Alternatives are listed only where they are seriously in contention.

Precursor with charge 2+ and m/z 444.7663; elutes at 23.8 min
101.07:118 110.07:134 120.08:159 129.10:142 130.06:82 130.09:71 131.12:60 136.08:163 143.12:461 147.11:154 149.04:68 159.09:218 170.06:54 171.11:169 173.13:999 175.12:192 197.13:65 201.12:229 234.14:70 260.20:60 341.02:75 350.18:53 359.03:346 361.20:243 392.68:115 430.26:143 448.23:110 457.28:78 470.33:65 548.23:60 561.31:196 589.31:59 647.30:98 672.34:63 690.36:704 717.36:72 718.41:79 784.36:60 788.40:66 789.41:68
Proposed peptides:
1) GLM(+15.99)TPIIK [0.99]
Modifications: oxidation on M3 | Formula: C40H73N9O11S | Theoretical neutral mass: 887.5150 Da | Cleavages seen: 4 of 7 | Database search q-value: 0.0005 | Observed mass: 887.518 Da | Order taken from the database: G1-L2, M3-T4, P5-I6
Fragment matches:
- y1, 147.11
- y2, 260.20
- y4, 470.33
- y6, 718.41
- b2, 171.11
- y1-H2O, 129.10
- y1-NH3, 130.09
- a2, 143.12

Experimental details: Taxonomy: Arabidopsis thaliana. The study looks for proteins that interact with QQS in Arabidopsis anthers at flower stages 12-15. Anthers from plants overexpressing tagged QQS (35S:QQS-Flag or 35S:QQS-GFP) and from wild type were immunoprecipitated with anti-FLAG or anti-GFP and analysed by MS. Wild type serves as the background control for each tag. Conditions of this sample: material: anthers; time: flower stage 12-15; genotype: wild type; extract: anti-FLAG immunoprecipitation. Protease for the digest: trypsin. The measurements used LTQ as the mass spectrometer and HCD for fragmentation.